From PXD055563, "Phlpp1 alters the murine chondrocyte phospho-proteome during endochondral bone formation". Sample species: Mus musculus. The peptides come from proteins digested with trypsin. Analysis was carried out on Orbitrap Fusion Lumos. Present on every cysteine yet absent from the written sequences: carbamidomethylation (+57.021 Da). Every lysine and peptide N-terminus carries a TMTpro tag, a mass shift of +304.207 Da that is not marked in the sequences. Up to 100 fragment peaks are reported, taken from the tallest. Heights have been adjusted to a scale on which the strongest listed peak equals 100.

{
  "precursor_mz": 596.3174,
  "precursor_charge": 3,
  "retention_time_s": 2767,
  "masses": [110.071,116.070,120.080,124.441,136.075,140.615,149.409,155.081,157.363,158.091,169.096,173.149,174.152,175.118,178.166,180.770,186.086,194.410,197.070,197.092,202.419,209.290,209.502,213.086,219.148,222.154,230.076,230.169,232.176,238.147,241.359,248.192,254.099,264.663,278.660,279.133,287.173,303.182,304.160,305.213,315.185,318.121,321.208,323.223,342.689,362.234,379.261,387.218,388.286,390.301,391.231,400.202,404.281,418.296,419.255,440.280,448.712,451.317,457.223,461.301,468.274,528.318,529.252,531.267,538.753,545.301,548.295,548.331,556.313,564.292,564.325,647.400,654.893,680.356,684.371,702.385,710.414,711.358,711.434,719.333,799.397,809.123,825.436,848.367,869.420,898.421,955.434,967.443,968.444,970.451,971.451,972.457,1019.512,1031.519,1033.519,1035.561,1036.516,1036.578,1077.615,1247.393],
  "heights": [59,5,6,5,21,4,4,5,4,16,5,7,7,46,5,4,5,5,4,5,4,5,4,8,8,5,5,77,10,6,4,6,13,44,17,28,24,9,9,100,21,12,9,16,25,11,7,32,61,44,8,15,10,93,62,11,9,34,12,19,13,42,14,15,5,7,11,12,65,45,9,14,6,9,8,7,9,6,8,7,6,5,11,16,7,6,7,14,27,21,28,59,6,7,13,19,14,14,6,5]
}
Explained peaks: 279.133 = y2, 711.434 = y3, 362.234 = b1, 419.255 = b2, 556.313 = b3, 278.660 = b3++, 684.371 = b4, 342.689 = b4++, 799.397 = b5, 400.202 = b5++, 457.223 = b6++, 538.753 = b7++, 448.712 = b6-NH3++, 528.318 = a3, 710.414 = int. NYK, 825.436 = int. N[Deamidated]NYK, 110.071 = imm H, 136.075 = imm Y, 305.213 = whole tag
Leading candidate: GGHQN[Deamidated]NYKPY, near certain, 98%
Modified residues: deamidation on N5; Elemental formula: C68[13C]14H121N17[15N]4O23; Precursor error: +0.5 ppm; Intensity explained: 30%; Cleavages seen: 8 of 9; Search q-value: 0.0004; Protein match: Heterogeneous nuclear ribonucleoprotein A/B (Hnrnpab, Q99020); Protein's organism: Mus musculus; Precursor neutral mass: 1785.930 Da; Residues the ladder does not order: P9-Y10